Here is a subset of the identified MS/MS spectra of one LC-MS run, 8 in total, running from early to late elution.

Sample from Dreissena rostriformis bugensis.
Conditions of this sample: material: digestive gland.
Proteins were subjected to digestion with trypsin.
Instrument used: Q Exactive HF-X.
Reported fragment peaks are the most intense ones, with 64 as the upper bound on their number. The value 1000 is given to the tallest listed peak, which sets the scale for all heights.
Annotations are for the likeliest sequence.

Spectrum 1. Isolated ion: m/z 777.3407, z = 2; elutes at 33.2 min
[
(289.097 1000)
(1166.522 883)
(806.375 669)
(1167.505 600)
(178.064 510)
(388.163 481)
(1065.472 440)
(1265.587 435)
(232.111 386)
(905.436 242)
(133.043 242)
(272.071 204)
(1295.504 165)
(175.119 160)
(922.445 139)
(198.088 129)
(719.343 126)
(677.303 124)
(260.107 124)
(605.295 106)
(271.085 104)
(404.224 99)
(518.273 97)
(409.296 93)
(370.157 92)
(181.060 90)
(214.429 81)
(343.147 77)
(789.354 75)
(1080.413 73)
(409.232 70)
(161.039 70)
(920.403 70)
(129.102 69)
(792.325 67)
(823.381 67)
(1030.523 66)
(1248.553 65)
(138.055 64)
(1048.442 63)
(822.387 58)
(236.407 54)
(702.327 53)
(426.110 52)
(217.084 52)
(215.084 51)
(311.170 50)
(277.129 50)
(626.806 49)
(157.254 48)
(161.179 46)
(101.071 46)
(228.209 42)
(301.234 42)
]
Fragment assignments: 101.071 (Imm-Q), 133.043 (a1), 175.119 (y1), 232.111 (internal-C(cam)V-CO), 260.107 (internal-C(cam)V), 271.085 (b2-H2O), 272.071 (b2-NH3), 289.097 (b2), 370.157 (b3-H2O), 388.163 (b3), 404.224 (y3), 518.273 (y4), 605.295 (y5), 719.343 (y6), 789.354 (y7-NH3), 806.375 (y7), 905.436 (y8), 1048.442 (y9-NH3), 1065.472 (y9), 1166.522 (y10), 1248.553 (y11-NH3), 1265.587 (y11)
Leading candidate: C(cam)QVTC(cam)VSNSNTQR (firm)
Error: -3.5 ppm
Precursor neutral mass: 1552.667 Da

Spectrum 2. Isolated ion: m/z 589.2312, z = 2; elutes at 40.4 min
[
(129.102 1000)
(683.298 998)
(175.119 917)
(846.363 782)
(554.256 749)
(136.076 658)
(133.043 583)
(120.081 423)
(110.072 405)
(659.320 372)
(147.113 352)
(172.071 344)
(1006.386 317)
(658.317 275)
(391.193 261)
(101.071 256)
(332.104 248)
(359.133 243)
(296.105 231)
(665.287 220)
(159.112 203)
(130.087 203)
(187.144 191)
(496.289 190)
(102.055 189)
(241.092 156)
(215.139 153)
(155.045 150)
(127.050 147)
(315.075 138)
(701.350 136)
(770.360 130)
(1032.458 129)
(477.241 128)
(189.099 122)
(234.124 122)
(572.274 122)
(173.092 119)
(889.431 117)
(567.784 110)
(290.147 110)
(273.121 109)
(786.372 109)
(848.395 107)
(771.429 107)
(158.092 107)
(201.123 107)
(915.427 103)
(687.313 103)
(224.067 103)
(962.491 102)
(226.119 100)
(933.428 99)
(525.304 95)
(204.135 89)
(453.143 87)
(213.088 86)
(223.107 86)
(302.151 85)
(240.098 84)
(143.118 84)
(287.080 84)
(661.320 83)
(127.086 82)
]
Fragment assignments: 102.055 (Imm-E), 133.043 (Imm-C(cam)), 136.076 (Imm-Y), 155.045 (b2-NH3), 158.092 (y1-NH3), 172.071 (b2), 175.119 (y1), 273.121 (y2-NH3), 290.147 (y2), 315.075 (b3-NH3), 332.104 (b3), 391.193 (y3), 453.143 (internal-C(cam)YE), 554.256 (y4), 665.287 (y5-H2O), 683.298 (y5), 846.363 (y6), 1006.386 (y7)
Leading candidate: GNC(cam)YEYTDR (firm)
Error: -2.3 ppm
Precursor neutral mass: 1176.448 Da

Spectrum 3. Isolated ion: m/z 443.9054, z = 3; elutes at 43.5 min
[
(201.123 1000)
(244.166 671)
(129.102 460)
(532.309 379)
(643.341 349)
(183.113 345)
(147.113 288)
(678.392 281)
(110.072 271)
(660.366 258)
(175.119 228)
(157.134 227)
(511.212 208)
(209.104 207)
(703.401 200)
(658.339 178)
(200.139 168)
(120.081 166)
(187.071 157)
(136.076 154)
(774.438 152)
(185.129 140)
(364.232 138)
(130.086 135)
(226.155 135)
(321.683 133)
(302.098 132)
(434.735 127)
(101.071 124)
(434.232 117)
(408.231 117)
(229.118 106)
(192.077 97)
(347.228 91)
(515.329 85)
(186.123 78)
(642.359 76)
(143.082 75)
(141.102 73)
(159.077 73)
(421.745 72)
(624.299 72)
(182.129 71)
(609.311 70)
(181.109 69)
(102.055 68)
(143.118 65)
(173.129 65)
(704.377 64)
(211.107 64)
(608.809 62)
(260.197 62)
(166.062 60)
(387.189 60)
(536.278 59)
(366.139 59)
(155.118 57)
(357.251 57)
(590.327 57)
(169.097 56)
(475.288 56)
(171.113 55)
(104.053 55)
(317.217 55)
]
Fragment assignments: 101.071 (Imm-Q), 102.055 (Imm-E), 129.102 (y1-H2O), 130.086 (y1-NH3), 143.118 (a2), 147.113 (y1), 171.113 (b2), 260.197 (y2), 317.217 (y3), 608.809 (y12²⁺), 609.311 (y12²⁺ 13C)
Leading candidate: IGEAEAQKDAGIK (good)
Error: +0.6 ppm
Precursor neutral mass: 1328.694 Da

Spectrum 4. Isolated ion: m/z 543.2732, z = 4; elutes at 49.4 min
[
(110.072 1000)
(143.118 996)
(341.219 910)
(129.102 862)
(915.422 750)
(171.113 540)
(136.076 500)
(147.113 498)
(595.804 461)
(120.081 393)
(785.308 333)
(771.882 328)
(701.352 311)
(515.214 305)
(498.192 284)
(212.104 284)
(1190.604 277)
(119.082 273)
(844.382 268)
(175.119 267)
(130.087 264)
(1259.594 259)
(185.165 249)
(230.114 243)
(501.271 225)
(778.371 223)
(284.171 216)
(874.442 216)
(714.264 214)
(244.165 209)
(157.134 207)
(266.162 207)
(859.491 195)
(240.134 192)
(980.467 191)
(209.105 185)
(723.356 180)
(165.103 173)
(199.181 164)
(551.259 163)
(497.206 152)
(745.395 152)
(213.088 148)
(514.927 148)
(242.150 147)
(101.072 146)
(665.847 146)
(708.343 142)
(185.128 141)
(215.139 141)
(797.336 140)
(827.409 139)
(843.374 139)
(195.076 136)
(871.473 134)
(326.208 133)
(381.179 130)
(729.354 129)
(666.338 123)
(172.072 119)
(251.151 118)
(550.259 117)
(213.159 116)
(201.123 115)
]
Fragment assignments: 101.072 (a1), 110.072 (Imm-H), 129.102 (y1-H2O), 130.087 (y1-NH3), 136.076 (Imm-Y), 147.113 (y1), 266.162 (y2-H2O), 284.171 (y2), 497.206 (b5-H2O), 498.192 (b5-NH3), 514.927 (y13³⁺), 515.214 (b5), 665.847 (y11²⁺), 708.343 (b7-NH3), 723.356 (y12²⁺), 771.882 (y13²⁺)
Leading candidate: QSNQGIPDAQTNRDYVVHK (good)
Error: +3.4 ppm
Precursor neutral mass: 2169.064 Da

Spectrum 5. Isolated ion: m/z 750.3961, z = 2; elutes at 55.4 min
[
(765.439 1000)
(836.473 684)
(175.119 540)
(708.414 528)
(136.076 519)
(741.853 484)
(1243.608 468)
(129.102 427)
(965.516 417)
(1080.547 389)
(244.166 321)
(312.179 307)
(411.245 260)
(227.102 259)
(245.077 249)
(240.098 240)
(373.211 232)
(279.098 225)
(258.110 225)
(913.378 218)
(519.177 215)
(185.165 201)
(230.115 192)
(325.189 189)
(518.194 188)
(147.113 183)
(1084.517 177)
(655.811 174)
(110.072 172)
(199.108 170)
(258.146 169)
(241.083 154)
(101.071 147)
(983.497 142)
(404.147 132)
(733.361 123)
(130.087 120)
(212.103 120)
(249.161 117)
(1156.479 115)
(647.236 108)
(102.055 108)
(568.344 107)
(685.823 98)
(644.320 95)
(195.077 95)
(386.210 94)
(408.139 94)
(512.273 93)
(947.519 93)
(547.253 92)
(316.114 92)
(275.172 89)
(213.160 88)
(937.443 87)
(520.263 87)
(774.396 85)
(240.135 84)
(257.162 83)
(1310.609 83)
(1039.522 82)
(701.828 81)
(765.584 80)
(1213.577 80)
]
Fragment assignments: 101.071 (Imm-Q), 102.055 (Imm-E), 110.072 (Imm-H), 129.102 (y1-H2O), 130.087 (y1-NH3), 147.113 (y1), 185.165 (a2), 213.160 (b2), 257.162 (y2-H2O), 258.146 (y2-NH3), 275.172 (y2), 520.263 (y8²⁺), 644.320 (y10²⁺), 774.396 (y6), 983.497 (b8), 1039.522 (y8)
Leading candidate: LVTFHQQEIEQK (good)
Error: -0.2 ppm
Precursor neutral mass: 1498.778 Da
Probably mixed in: QEYDEAGPSIVHR/2 at m/z 750.86, with 175.119 (y1), 258.110 (b2), 312.179 (y2), 411.245 (y3), 708.414 (y6), 765.439 (y7), 836.473 (y8), 965.516 (y9), 1080.547 (y10), 1243.608 (y11)

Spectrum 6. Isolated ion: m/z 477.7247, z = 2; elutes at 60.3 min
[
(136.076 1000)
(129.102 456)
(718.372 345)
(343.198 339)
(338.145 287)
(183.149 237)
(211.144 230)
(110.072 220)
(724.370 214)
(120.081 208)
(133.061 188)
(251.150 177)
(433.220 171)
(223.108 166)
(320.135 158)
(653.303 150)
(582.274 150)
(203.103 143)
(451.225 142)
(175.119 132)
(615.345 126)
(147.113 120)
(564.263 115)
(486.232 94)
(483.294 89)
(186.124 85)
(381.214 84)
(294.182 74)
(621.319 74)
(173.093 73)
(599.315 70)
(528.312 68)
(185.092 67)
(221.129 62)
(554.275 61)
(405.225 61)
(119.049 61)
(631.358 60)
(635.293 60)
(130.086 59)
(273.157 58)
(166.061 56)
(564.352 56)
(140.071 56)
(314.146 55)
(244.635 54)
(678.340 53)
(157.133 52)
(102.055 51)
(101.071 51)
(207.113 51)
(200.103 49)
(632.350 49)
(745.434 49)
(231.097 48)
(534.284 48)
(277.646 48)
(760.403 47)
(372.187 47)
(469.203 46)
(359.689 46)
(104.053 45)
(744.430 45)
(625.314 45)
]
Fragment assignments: 102.055 (Imm-E), 120.081 (Imm-F), 129.102 (y1-H2O), 130.086 (y1-NH3), 147.113 (y1), 203.103 (a2), 231.097 (b2), 294.182 (y2), 381.214 (y3), 469.203 (precursor-NH3²⁺)
Leading candidate: TEDDLSFK (good)
Error: +0.7 ppm
Precursor neutral mass: 953.435 Da
Probably mixed in: TAAQNIIPSSTGAAK/3 at m/z 477.26, with 173.093 (b2), 372.187 (b4), 486.232 (b5), 599.315 (b6), 621.319 (y7), 718.372 (y8)

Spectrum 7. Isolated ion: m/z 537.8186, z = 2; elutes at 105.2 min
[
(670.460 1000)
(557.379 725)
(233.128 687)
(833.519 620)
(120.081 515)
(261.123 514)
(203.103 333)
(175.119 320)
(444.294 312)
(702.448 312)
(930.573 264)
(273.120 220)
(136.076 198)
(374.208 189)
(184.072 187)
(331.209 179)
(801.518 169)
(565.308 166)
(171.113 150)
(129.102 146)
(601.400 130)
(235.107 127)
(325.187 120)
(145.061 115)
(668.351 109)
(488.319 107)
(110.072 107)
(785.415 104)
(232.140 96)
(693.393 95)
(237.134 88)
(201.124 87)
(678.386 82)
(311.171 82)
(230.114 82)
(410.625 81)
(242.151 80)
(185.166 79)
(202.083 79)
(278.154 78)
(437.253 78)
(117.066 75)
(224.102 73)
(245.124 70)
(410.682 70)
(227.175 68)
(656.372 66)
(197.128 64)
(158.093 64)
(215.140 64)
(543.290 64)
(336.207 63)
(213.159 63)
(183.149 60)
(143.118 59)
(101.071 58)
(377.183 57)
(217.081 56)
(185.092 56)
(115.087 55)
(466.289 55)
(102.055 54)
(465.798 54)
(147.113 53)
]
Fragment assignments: 117.066 (a2), 136.076 (Imm-Y), 145.061 (b2), 158.093 (y1-NH3), 175.119 (y1), 224.102 (b3-H2O), 232.140 (y2), 331.209 (y3), 374.208 (internal-PYL), 444.294 (y4), 465.798 (y8²⁺), 557.379 (y5), 670.460 (y6), 833.519 (y7), 930.573 (y8)
Leading candidate: GSPYLLLVGR (firm)
Error: -0.6 ppm
Precursor neutral mass: 1073.623 Da

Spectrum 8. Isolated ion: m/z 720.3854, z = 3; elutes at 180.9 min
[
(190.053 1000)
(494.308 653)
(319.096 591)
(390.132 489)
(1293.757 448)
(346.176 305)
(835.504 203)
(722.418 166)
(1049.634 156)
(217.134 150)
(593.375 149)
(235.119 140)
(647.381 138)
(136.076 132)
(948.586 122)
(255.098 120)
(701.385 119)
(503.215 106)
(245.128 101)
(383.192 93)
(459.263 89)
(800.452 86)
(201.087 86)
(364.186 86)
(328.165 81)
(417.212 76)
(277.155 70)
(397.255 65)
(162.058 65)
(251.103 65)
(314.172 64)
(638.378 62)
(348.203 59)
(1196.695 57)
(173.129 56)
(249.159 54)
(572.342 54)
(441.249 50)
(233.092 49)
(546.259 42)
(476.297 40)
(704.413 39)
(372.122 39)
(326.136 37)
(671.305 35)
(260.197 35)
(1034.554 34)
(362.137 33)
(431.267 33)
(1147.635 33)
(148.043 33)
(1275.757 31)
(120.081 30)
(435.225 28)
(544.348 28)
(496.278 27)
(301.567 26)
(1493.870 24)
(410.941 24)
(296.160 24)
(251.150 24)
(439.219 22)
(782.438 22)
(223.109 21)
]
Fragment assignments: 120.081 (Imm-F), 136.076 (Imm-Y), 162.058 (a1), 190.053 (b1), 201.087 (internal-EA), 217.134 (internal-PF-CO), 223.109 (internal-YS-CO), 233.092 (internal-YS-H2O), 235.119 (internal-PH), 245.128 (internal-PF), 249.159 (internal-LY-CO), 251.103 (internal-YS), 251.150 (internal-HL), 255.098 (b2-CH4SO), 260.197 (y2), 277.155 (internal-LY), 296.160 (internal-EAL-H2O), 314.172 (internal-EAL), 319.096 (b2), 326.136 (b3-CH4SO), 328.165 (internal-PFT-H2O), 346.176 (internal-PFT), 348.203 (internal-PHL), 362.137 (a3), 364.186 (internal-LYS), 372.122 (b3-H2O), 390.132 (b3), 397.255 (y3), 435.225 (internal-ALYS), 439.219 (b4-CH4SO), 459.263 (internal-IPFT), 476.297 (y4-H2O), 494.308 (y4), 503.215 (b4), 572.342 (internal-PFTLL), 593.375 (y5), 638.378 (y11-H2O²⁺), 647.381 (y11²⁺), 701.385 (internal-PFTLLE), 704.413 (y6-H2O), 722.418 (y6), 835.504 (y7), 948.586 (y8), 1049.634 (y9), 1196.695 (y10), 1293.757 (y11), 1493.870 (y13)
Leading candidate: (ac)-M(ox)EALYSIPFTLLEVPHLK (firm)
Error: -1.9 ppm
Precursor neutral mass: 2158.134 Da